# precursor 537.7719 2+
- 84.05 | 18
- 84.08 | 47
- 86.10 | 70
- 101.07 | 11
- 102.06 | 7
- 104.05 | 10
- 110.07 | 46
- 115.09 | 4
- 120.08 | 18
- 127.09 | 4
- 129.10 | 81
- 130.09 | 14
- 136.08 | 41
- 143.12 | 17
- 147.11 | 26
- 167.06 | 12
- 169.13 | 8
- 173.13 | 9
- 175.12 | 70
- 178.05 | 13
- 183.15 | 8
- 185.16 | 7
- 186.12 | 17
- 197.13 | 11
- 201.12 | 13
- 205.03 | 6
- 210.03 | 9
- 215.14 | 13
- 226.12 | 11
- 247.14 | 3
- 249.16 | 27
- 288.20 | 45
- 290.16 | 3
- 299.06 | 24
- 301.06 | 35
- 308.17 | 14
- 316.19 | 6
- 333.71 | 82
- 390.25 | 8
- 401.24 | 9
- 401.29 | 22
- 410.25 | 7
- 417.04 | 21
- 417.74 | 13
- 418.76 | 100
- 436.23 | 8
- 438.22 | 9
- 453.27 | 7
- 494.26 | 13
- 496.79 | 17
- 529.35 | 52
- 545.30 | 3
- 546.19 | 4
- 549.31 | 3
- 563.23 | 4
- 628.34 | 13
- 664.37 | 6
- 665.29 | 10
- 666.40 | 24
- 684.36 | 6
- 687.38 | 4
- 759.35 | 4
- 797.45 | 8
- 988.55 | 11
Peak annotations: {"y1": 175.12, "y2": 288.20, "y3": 401.29, "y4": 529.35, "y5": 666.40, "y5++": 333.71, "y6++": 390.25, "y7++": 418.76, "y8++": 494.26, "y7-NH3++": 410.25, "int(GLH)": 308.17, "int(GLHQ)": 436.23, "imm Q-NH3": 84.05, "imm L/I": 86.10, "imm Q": 101.07, "imm H": 110.07}
ID: SC[Trioxidation]GLHQLLR [90%]
Elemental formula: C43H75N15O15S; Bonds covered: 8 of 8; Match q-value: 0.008; Stretches of unproven order: none

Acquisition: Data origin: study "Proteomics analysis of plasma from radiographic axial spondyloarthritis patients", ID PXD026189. Sample source (organism): Homo sapiens. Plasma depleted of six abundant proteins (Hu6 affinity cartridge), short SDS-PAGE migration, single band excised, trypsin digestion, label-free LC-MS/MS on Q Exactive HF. Recorded for this sample: material: depleted plasma; treatment: adalimumab; clinical group: axial spondyloarthritis, responder. Enzyme: trypsin. Measurements were performed with Q Exactive HF as the instrument.